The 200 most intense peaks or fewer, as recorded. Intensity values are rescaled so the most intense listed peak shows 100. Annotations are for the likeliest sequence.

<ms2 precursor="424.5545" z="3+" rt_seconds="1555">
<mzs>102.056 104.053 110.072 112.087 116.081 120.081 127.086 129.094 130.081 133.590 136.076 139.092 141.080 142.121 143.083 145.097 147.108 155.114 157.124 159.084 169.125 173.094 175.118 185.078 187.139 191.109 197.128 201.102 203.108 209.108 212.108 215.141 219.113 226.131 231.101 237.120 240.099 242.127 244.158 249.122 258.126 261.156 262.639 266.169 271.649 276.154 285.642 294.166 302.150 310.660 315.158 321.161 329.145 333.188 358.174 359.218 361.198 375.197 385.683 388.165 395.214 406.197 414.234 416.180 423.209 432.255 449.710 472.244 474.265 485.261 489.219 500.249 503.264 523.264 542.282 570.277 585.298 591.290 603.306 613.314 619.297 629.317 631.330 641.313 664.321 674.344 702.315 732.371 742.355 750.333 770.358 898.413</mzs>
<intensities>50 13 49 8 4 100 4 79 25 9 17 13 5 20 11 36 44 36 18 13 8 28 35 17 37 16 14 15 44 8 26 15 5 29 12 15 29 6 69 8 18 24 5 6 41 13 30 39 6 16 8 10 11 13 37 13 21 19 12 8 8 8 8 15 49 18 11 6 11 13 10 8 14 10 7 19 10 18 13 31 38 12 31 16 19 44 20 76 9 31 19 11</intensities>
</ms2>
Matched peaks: 261.156 y2+, 294.166 b2+, 212.108 b3++, 570.277 b4+, 285.642 b4++, 641.313 b5+, 321.161 b5++, 770.358 b6+, 385.683 b6++, 898.413 b7+, 449.710 b7++, 276.154 b2-H2O+, 266.169 a2+, 395.214 a3+, 542.282 a4+, 329.145 internal-AEQ, 102.056 imm(E), 110.072 imm(H), 112.087 imm(R-NH3), 120.081 imm(F)
Peptide candidates:
* RHEFAEQINK - 0.99
Calculated mass: 1270.6418 Da; Intensity explained: 24%; Backbone bonds with an ion: 7 of 9; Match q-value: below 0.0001; Protein: Pinin (PNN, E1C2F2); Position in protein: 271-280; Taxon: Gallus gallus; Measured neutral mass: 1270.642 Da

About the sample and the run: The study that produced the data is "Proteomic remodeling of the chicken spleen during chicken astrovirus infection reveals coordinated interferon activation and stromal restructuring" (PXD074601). Source organism: Gallus gallus. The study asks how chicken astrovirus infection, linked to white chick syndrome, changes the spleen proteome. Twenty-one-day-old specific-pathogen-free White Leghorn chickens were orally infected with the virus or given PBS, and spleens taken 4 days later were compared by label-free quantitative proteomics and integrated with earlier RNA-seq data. Experimental condition: strain: specific-pathogen-free White Leghorn; material: spleen; time: 4 days post-infection. The peptides result from digestion with trypsin. Recorded on Q Exactive.